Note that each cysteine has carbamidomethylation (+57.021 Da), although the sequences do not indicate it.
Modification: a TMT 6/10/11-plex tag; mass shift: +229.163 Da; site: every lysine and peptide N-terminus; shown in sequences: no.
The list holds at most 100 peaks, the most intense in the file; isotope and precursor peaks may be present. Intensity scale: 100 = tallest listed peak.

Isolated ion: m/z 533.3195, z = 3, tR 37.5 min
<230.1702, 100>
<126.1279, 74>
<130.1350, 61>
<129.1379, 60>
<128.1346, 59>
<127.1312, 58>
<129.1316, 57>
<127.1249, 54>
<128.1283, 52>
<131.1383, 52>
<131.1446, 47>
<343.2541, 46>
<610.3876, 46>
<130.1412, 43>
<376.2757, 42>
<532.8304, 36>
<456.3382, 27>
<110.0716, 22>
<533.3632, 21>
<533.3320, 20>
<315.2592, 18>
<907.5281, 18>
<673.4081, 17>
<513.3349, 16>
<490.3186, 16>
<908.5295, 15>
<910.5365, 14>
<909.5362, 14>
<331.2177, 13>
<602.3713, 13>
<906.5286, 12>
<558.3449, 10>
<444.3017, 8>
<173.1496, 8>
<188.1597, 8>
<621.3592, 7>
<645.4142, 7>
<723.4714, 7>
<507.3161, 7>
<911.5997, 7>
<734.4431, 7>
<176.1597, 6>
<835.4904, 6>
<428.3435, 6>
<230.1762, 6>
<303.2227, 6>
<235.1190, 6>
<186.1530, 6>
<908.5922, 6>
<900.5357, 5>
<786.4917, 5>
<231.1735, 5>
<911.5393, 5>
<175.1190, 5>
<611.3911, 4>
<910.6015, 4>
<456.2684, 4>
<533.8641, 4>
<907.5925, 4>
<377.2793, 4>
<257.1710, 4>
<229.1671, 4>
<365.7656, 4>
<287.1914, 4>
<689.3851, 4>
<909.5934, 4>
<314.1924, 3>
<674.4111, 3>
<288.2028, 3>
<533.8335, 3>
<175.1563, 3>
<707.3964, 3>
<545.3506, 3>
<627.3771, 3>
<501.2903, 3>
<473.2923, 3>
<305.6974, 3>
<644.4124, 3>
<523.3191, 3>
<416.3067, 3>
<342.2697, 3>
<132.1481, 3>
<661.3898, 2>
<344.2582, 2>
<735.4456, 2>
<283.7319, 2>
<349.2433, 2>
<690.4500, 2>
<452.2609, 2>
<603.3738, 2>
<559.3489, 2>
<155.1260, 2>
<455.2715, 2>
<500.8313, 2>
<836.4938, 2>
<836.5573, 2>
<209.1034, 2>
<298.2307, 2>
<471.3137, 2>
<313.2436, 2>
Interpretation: TLTGALNAHNK - 0.99
Mods: only the fixed ones; Calculated monoisotopic mass: 1596.9353 Da; Precursor mass error: +0.8 ppm; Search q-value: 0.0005; Observed mass: 1596.937 Da
Fragment matches:
110.0716 Imm-H
126.1279 reporter
127.1249 reporter
127.1312 reporter
128.1283 reporter
128.1346 reporter
129.1316 reporter
129.1379 reporter
130.1350 reporter
130.1412 reporter
131.1383 reporter
131.1446 reporter
132.1481 reporter 13C
230.1702 intact tag
231.1735 intact tag 13C
303.2227 a1
314.1924 y3^2
331.2177 b1
376.2757 y1
377.2793 y1 13C
416.3067 a2
444.3017 b2
473.2923 y2-17
490.3186 y2
545.3506 b3
602.3713 b4
603.3738 b4 13C
627.3771 y3
645.4142 a5
673.4081 b5
674.4111 b5 13C
786.4917 b6
900.5357 b7

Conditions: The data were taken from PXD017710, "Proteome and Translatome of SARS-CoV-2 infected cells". Species of origin: Homo sapiens. Sample conditions: run type: fraction series; material: cells; fraction: 7. Digestion: trypsin. Tandem mass spectra were obtained on Q Exactive HF by means of HCD fragmentation.